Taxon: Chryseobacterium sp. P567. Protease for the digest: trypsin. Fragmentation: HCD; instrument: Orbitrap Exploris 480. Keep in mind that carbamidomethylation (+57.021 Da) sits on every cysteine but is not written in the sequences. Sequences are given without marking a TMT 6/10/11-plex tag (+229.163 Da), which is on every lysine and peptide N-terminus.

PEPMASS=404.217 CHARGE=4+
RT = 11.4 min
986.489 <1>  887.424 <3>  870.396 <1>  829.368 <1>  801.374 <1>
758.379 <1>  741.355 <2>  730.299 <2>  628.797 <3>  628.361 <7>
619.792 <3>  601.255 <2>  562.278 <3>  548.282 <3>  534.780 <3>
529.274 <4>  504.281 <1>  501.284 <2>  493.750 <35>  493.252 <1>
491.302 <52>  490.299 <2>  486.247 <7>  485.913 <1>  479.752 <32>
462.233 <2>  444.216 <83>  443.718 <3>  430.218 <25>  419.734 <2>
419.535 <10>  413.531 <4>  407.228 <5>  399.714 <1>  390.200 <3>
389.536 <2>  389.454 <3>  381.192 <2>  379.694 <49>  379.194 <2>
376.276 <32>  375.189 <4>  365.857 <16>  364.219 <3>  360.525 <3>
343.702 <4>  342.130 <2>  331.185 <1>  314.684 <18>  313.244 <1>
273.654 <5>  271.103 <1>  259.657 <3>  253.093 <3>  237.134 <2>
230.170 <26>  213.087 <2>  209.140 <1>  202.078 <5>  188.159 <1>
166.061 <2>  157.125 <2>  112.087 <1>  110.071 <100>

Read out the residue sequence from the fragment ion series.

For the precursor at m/z 404.217 in charge state 4+, the neutral mass is 1612.839 Da.

Take water plus a proton (19.018) as the start and read the y series from the C-terminus:
y1 376.276: +357.258 = K(+229.16)
y2 491.302: +115.026 = D
y3 628.361: +137.059 = H
Mass difference, last y ion to MH+: 985.49 = a gap (residues unknown)

The b-ion series, read from the N-terminus, with a start of 1.007 (one proton):
b1 390.200: +389.193 = C(+57.02) with the terminal +229.16
b(n) 758.379: +368.179 = a gap (residues unknown)
b(n) 887.424: +129.045 = E
b(n) 986.489: +99.065 = V
(MH+ - H2O) less the final b ion: 609.35 = a gap (residues unknown)

The steps fix C{368.179}EVHDK, where a mass stands for residues that they leave open.

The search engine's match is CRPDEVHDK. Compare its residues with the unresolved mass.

The gap of 368.179 is RPD, calculated 368.181.
Total: 1612.840 Da calculated, 1612.839 Da from the precursor.

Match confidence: very high, 99%
Assigned peaks: 110.07: immonium H, 112.09: immonium R-NH3, 209.14: int VH-CO, 213.09: int PD, 230.17: tag ion, 237.13: int VH, 253.09: int HD, 273.65: b(2)²⁺, 314.68: y(3)²⁺, 342.13: int PDE, 364.22: y(4)²⁺, 375.19: b(7)³⁺, 376.28: y(1), 379.69: b(4)²⁺, 390.20: b(1), 399.71: parent-H2O⁴⁺, 413.53: b(8)³⁺, 419.73: y(5)-H2O²⁺, 444.22: b(5)²⁺, 491.30: y(2), 493.75: b(6)²⁺, 529.27: b(2)-NH3, 534.78: y(7)²⁺, 562.28: b(7)²⁺, 619.79: b(8)²⁺, 628.36: y(3), 741.36: b(4)-NH3, 758.38: b(4), 870.40: b(5)-NH3, 887.42: b(5), 986.49: b(6)